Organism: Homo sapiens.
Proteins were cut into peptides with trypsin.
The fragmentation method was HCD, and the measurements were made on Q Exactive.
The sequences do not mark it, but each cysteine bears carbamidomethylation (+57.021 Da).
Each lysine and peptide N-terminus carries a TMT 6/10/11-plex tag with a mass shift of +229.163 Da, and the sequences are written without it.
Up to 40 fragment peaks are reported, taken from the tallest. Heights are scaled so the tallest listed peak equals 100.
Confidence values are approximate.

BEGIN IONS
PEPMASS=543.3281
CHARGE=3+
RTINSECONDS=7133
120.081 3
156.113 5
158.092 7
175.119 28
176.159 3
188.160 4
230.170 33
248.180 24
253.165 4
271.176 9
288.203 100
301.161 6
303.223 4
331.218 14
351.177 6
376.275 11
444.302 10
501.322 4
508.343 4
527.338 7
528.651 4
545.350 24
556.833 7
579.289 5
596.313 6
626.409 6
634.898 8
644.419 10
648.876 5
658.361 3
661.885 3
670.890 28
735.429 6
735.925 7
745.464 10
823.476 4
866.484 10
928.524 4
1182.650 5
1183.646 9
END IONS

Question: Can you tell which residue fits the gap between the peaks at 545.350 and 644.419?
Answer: Gap of 99.069 observed, consistent with residue mass 99.068 for valine (V).

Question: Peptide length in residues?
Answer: It has 12 residues.

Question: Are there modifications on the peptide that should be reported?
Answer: No.

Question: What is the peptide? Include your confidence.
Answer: TITVTPNRIDLR
Conf.: very strong

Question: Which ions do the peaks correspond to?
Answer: 158.092 y(1)-NH3, 175.119 y(1), 230.170 tag ion, 271.176 y(2)-NH3, 288.203 y(2), 303.223 a(1), 331.218 b(1), 444.302 b(2), 527.338 b(3)-H2O, 545.350 b(3), 556.833 b(8)++, 596.313 int PNRID, 626.409 b(4)-H2O, 644.419 b(4), 661.885 b(10)-H2O++, 670.890 b(10)++, 745.464 b(5), 866.484 y(7)-NH3

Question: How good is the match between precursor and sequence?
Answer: Expected m/z 543.3279; deviation +0.3 ppm.

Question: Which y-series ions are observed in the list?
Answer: y1 and y2.

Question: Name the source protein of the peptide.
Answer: Integrin alpha-6 (ITGA6, P23229), residues 512 to 523.